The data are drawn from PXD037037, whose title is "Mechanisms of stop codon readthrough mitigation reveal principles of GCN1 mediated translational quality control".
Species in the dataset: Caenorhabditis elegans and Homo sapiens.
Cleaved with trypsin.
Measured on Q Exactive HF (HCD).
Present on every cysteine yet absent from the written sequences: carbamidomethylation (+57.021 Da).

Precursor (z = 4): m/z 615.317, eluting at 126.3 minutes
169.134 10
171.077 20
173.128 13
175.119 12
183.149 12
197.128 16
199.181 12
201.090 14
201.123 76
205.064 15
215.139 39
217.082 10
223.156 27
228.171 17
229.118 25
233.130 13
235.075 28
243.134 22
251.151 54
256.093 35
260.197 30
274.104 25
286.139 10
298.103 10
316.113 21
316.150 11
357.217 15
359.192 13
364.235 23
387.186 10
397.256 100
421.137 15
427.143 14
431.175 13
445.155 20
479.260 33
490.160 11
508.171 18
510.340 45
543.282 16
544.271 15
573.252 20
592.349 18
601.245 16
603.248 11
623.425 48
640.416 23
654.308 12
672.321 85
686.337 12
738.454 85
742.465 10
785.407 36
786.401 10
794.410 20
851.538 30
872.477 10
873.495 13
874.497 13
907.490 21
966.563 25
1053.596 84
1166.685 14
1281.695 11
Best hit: VKEDAEISM(+15.99)GTDISDIDLIHIK
Probability: 99%
Calculated mass: 2457.2309 Da
Bond coverage: 15 of 21
Protein match: Nop domain-containing protein (nol-58, O45012)
Position in protein: 232-253
Precursor neutral mass: 2457.239 Da
Order not shown by the fragments: V1-K2, D4-A5, S8-T11, I21-K22
Labelled peaks: 397.256: y(3), 672.321: b(6), 738.454: y(6), 1053.596: y(9), 201.123: internal IS, 251.151: internal IH, 623.425: y(5), 510.340: y(4), 215.139: internal EI-CO, 785.407: b(7), 256.093: internal GTD-H2O, 479.260: internal DLIH, 851.538: y(7), 260.197: y(2), 235.075: internal SM(+15.99), 223.156: internal IH-CO, 274.104: internal GTD, 229.118: internal DI, 966.563: y(8), 364.235: internal LIH, 243.134: internal EI, 316.113: internal EDA, 445.155: internal EDAE, 228.171: b(2), 543.282: b(5), 205.064: internal M(+15.99)G, 421.137: internal M(+15.99)GTD, 357.217: b(3), 1166.685: y(10), 431.175: internal DISD, 173.128: internal IS-CO, 654.308: b(6)-H2O, 1281.695: y(11), 316.150: internal DIS, 387.186: internal GTDI, 217.082: internal TD, 298.103: internal EDA-H2O